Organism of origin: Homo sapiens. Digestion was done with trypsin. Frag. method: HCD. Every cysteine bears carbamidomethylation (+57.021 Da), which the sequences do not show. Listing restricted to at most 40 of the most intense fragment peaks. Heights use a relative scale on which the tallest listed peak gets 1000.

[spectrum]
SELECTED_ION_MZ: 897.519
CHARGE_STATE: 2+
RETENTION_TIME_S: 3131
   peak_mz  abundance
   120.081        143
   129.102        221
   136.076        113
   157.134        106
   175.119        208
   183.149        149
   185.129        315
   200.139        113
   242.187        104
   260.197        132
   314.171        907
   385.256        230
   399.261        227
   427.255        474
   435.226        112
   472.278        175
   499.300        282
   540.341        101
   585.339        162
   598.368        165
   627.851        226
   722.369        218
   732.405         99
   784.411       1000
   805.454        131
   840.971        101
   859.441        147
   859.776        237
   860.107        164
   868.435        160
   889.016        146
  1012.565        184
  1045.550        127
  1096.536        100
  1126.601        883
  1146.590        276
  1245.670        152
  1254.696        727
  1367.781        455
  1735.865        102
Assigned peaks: b3 314.17; y9 1126.60; y10 1254.70; b4 427.26; y11 1367.78; b2 185.13; y4 499.30; y3 385.26; a4 399.26; y10++ 627.85; y1 175.12; y8 1012.57; y5 598.37; y13++ 805.45; a2 157.13; internal IK 242.19; b5 540.34; y14++ 840.97
Best hit: IAEIIKNDLWVNPLR 0.99
Modified residues: none | Molecular formula: C83H136N22O22 | Calculated mass: 1793.0200 Da | Intensity explained: 58% | Protein match: Testis-specific Y-encoded-like protein 2 (TSPYL2, Q9H2G4) | Species: Homo sapiens | Order not fixed by the main ion series: D8-W10, P13-L14